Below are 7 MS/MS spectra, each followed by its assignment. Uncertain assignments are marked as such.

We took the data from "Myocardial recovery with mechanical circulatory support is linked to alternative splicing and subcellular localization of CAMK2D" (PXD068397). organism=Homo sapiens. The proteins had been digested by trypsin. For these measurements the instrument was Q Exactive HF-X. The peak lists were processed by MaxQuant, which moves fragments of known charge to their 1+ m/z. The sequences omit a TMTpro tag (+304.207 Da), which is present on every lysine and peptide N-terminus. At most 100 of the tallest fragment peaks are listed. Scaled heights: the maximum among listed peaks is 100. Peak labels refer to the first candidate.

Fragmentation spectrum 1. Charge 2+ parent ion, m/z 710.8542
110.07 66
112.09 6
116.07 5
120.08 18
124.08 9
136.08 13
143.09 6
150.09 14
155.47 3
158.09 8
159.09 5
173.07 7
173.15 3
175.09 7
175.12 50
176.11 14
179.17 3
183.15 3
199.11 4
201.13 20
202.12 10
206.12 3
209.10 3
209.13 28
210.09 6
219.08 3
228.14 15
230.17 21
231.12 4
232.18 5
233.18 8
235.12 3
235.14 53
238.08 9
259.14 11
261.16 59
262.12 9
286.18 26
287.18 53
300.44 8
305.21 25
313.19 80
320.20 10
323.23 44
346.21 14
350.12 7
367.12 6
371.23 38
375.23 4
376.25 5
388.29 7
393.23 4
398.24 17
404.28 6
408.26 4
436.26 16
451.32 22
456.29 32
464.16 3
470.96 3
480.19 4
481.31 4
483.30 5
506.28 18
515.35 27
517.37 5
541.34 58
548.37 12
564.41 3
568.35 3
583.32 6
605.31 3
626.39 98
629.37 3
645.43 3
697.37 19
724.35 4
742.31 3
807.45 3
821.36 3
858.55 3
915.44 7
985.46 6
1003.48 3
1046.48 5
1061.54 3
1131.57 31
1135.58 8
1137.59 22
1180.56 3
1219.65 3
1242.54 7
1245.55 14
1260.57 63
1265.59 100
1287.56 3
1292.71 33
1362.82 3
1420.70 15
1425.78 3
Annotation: 112.09 is imm. R-17; 120.08 is imm. F; 158.09 is y1-17; 159.09 is imm. W; 175.12 is y1; 259.14 is y2-17; 305.21 is cleaved tag; 375.23 is y3; 408.26 is a1; 436.26 is b1; 506.28 is y4; 583.32 is b2; 697.37 is b3; 724.35 is y5; 821.36 is y6-17; 915.44 is b4; 985.46 is y7; 1046.48 is b5; 1420.70 is p
Best candidate: MFNW(+31.99)MVTR, tentative

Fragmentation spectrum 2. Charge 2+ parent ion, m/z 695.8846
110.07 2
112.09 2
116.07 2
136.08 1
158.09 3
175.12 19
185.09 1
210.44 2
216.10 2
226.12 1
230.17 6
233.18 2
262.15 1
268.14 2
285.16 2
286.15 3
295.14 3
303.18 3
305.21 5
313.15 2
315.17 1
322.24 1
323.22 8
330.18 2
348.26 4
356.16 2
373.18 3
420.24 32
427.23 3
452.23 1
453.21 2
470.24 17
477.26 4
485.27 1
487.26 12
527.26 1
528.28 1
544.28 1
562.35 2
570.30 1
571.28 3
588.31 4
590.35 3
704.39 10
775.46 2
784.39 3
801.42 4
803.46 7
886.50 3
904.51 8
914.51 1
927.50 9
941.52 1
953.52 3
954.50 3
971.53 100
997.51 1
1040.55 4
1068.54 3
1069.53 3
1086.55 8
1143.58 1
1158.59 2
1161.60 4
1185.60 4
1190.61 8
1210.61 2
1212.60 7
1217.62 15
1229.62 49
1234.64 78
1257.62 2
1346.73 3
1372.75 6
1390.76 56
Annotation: 112.09 is imm. R-17; 158.09 is y1-17; 175.12 is y1; 185.09 is internal-PS; 216.10 is internal-SQ; 285.16 is internal-GIN; 286.15 is y2-17; 295.14 is internal-PSQ-18; 303.18 is y2; 305.21 is cleaved tag; 313.15 is internal-PSQ; 315.17 is internal-NVT; 373.18 is y3-17; 420.24 is b1; 470.24 is y4-17; 477.26 is b2; 487.26 is y4; 562.35 is a3; 570.30 is y5-18; 571.28 is y5-17; 588.31 is y5; 590.35 is b3; 704.39 is b4; 775.46 is a5; 784.39 is y7-17; 801.42 is y7; 803.46 is b5; 886.50 is b6-18; 904.51 is b6; 914.51 is y8; 953.52 is y9-18; 954.50 is y9-17; 971.53 is y9; 1390.76 is p
Best candidate: N(+0.98)GINVTPSQR, firm
Modifications: deamidation on N1 | Matched intensity: 56% | Bonds covered: 8 of 9 | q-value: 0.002 | Protein match: Titin (TTN, Q8WZ42) | Residues the ladder does not order: P7-S8

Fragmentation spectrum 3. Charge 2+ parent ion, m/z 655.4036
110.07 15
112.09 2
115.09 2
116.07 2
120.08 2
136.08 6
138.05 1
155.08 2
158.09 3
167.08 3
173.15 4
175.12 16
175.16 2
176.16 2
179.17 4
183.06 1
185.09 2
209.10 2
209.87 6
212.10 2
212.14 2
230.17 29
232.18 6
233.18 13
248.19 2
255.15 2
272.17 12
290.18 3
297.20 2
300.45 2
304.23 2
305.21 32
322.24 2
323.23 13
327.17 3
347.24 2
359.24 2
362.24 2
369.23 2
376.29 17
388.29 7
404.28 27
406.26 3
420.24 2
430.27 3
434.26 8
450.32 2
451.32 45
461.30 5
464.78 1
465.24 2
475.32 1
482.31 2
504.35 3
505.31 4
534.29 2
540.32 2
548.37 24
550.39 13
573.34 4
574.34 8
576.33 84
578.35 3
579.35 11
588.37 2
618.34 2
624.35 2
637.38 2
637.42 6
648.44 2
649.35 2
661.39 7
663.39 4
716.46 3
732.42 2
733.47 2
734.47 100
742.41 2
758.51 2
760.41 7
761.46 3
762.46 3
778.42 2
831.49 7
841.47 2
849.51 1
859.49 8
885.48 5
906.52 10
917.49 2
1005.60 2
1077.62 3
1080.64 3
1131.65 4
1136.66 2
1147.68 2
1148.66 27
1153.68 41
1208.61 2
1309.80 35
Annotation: 167.08 is internal-PS-18; 185.09 is internal-PS; 305.21 is cleaved tag; 376.29 is a1; 404.28 is b1; 451.32 is y1; 461.30 is b2; 550.39 is y2; 576.33 is b3; 637.42 is y3; 716.46 is y4-18; 732.42 is a5; 734.47 is y4; 742.41 is b5-18; 760.41 is b5; 831.49 is y5-18; 841.47 is b6-18; 849.51 is y5; 859.49 is b6; 906.52 is y6; 1309.80 is p
Best candidate: VGDPSVK, firm
Modifications: only the fixed ones | Matched intensity: 51% | Bonds covered: 6 of 6 | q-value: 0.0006 | Protein match: Plakophilin-2 (PKP2, Q99959) | Residues the ladder does not order: none

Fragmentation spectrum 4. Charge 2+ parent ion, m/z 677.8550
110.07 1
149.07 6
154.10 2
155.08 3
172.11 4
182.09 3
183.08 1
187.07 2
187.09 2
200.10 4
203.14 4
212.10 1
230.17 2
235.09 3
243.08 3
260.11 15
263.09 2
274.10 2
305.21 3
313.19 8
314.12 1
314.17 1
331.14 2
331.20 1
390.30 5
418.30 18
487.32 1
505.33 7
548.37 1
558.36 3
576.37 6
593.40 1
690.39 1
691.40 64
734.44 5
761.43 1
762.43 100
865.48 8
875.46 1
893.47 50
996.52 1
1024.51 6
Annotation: 172.11 is internal-QA-28; 187.07 is internal-AD; 200.10 is internal-QA; 203.14 is y2; 235.09 is internal-MM-28; 260.11 is internal-MQ; 263.09 is internal-MM; 274.10 is internal-SAD; 305.21 is cleaved tag; 313.19 is y3-18; 314.17 is y3-17; 331.14 is internal-MQA; 331.20 is y3; 390.30 is a1; 418.30 is b1; 487.32 is b2-18; 505.33 is b2; 548.37 is a3; 558.36 is b3-18; 576.37 is b3; 691.40 is b4; 734.44 is a5; 762.43 is b5; 865.48 is a6; 875.46 is b6-18; 893.47 is b6; 996.52 is a7; 1024.51 is b7
Best candidate: ISADAMMQAL, firm
Modifications: only the fixed ones | Matched intensity: 92% | Bonds covered: 8 of 9 | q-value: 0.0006 | Protein match: Troponin I, cardiac muscle (TNNI3, P19429) | Residues the ladder does not order: A9-L10

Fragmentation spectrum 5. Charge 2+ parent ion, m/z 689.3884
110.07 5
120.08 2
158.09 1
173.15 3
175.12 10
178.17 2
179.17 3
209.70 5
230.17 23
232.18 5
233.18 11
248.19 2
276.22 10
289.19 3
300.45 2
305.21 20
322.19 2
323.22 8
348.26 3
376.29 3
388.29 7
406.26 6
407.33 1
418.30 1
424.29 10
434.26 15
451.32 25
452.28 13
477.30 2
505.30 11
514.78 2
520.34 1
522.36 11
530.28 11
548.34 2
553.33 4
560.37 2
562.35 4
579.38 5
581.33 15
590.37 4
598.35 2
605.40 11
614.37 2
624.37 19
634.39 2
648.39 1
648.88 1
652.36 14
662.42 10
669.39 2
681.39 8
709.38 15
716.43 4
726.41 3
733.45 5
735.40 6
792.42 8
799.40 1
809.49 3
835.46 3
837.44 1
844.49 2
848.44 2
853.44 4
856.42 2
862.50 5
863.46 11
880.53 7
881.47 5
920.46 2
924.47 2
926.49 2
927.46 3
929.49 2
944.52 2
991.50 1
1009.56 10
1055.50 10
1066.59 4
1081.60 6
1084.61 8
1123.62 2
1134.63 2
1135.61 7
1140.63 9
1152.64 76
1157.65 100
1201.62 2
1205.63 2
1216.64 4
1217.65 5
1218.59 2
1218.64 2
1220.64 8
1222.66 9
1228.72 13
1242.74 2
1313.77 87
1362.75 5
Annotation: nothing assigned
Best candidate: unknown

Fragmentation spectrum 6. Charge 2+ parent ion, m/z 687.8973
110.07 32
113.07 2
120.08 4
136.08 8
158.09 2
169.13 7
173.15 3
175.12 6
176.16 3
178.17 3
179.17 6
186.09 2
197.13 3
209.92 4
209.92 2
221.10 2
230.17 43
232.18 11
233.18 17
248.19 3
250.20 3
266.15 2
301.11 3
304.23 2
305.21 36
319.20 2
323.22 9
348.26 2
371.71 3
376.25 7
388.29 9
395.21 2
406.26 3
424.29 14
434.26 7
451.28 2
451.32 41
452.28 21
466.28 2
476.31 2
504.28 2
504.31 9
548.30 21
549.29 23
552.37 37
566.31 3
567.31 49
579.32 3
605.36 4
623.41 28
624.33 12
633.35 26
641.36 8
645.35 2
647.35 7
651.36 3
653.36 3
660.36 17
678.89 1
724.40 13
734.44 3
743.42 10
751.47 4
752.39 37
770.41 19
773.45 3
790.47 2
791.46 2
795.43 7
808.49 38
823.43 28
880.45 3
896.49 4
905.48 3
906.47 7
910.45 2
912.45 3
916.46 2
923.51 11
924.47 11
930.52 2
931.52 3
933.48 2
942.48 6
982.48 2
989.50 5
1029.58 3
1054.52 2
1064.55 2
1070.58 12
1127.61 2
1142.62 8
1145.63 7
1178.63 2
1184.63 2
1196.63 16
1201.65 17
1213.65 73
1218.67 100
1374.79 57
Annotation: 120.08 is imm. F; 301.11 is internal-N(+0.98)GQ; 305.21 is cleaved tag; 424.29 is a1; 451.32 is y1; 452.28 is b1; 552.37 is y2; 567.31 is b2; 623.41 is y3; 624.33 is b3; 678.89 is p-18(2+); 724.40 is a4; 734.44 is y4-17; 751.47 is y4; 752.39 is b4; 790.47 is y5-18; 791.46 is y5-17; 795.43 is a5; 808.49 is y5; 823.43 is b5; 896.49 is a6; 906.47 is b6-18; 923.51 is y6; 924.47 is b6; 1374.79 is p
Best candidate: FN(+0.98)GQATK, firm
Modifications: deamidation on N2 | Matched intensity: 42% | Bonds covered: 6 of 6 | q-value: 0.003 | Protein match: Myopalladin (MYPN, Q86TC9) | Residues the ladder does not order: none

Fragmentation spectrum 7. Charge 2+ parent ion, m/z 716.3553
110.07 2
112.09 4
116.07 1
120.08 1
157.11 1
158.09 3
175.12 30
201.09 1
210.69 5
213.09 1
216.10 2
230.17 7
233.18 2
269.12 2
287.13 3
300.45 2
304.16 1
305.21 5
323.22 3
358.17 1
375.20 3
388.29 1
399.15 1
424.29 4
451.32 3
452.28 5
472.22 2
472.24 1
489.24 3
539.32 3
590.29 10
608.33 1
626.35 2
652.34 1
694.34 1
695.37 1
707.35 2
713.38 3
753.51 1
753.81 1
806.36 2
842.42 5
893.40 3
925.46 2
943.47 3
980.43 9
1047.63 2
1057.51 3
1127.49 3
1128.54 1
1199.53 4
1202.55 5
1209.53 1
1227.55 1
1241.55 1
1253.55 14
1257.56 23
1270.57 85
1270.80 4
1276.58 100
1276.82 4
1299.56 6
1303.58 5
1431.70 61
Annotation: 112.09 is imm. R-17; 120.08 is imm. F; 157.11 is y1-18; 158.09 is y1-17; 175.12 is y1; 287.13 is y2-17; 304.16 is y2; 305.21 is cleaved tag; 358.17 is y3-17; 375.20 is y3; 424.29 is a1; 452.28 is b1; 472.22 is y4-17; 489.24 is y4; 539.32 is b2; 590.29 is y5; 608.33 is b3-18; 626.35 is b3; 695.37 is b4-18; 707.35 is p-18(2+); 713.38 is b4; 806.36 is y7; 842.42 is b5; 893.40 is y8; 925.46 is b6-18; 943.47 is b6; 980.43 is y9; 1057.51 is b7; 1128.54 is b8; 1431.70 is p
Best candidate: FSSSETNAQ(+0.98)R, firm
Modifications: deamidation on Q9 | Matched intensity: 37% | Bonds covered: 9 of 9 | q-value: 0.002 | Protein match: Carnitine O-palmitoyltransferase 1, muscle isoform (CPT1B, Q92523) | Residues the ladder does not order: none